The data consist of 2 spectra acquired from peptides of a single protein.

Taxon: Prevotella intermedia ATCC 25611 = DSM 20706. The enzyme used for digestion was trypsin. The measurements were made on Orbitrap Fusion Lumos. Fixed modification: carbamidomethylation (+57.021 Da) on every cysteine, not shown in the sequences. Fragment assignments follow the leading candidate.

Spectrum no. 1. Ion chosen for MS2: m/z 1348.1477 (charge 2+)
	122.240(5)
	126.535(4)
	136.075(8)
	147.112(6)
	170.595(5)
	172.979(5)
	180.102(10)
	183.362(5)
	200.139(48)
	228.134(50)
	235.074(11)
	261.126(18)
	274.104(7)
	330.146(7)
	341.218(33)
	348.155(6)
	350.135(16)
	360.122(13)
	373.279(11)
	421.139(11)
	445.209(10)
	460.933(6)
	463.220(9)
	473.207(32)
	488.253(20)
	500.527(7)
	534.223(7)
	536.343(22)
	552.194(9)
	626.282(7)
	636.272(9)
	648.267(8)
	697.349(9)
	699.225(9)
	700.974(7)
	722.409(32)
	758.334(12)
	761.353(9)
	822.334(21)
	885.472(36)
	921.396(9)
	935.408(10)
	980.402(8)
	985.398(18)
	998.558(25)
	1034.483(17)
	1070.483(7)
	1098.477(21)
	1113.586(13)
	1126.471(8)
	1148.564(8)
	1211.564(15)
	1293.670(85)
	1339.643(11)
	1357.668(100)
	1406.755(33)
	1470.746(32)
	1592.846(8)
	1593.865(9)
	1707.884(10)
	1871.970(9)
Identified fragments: 147.112: y1 +K | 373.279: y3 +LI | 536.343: y4 +Y | 722.409: y6 +GE | 885.472: y7 +Y | 998.558: y8 +I | 1113.586: y9 +D | 1357.668: y11 +PM[+15.9949] | 1470.746: y12 +L | 228.134: b2 +NI | 341.218: b3 +I | 488.253: b4 +M[+15.9949] | 761.353: b7 +SGE | 1126.471: b10 +YDS | 1293.670: y11-CH4SO | 1406.755: y12-CH4SO | 1592.846: y14-CH4SO | 1707.884: y15-CH4SO | 697.349: b7-CH4SO | 200.139: a2 | 1098.477: a10 | 1339.643: precursor-NH3++ | 235.074: int. M[+15.9949]S | 261.126: int. IM[+15.9949] | 274.104: int. SGE | 350.135: int. GEY | 360.122: int. PM[+15.9949]D | 421.139: int. M[+15.9949]SGE | 463.220: int. IYGE | 473.207: int. LPM[+15.9949]D | 636.272: int. PM[+15.9949]DIY | 136.075: imm Y
ID: NIIM[+15.9949]SGEYDSVLPM[+15.9949]DIYGEYLIK, probability 99%

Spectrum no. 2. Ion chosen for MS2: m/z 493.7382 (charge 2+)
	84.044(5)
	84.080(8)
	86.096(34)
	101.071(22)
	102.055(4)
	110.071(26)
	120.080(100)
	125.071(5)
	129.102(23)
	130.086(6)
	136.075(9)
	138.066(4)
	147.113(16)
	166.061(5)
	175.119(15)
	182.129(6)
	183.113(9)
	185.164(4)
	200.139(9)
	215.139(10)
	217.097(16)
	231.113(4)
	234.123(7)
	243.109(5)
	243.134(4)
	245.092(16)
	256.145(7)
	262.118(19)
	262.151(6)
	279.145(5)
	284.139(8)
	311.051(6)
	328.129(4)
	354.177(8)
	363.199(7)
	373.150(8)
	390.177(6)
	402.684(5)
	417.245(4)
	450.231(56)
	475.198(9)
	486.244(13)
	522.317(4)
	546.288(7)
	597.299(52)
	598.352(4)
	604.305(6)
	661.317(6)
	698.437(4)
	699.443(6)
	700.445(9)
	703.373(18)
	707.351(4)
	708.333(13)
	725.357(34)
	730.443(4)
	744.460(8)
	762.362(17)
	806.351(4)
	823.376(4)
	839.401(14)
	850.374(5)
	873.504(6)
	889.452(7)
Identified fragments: 175.119: y1 +R | 262.151: y2 +S | 363.199: y3 +T | 450.231: y4 +S | 597.299: y5 +F | 725.357: y6 +Q | 839.401: y7 +N | 262.118: b2 +FN | 390.177: b3 +Q | 707.351: y6-H2O | 708.333: y6-NH3 | 354.177: y6-H2O++ | 245.092: b2-NH3 | 373.150: b3-NH3 | 234.123: a2 | 243.109: int. NQ | 84.044: imm Q-NH3 | 101.071: imm Q | 120.080: imm F
ID: FNQFSTSR, probability 99%

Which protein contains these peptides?
Na(+)-translocating NADH-quinone reductase subunit A (nqrA, A0A2M8TJM8).

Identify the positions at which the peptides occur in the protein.
FNQFSTSR (344-351), NIIMSGEYDSVLPMDIYGEYLIK (376-398).

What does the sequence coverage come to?
31 of 450 residues (7%).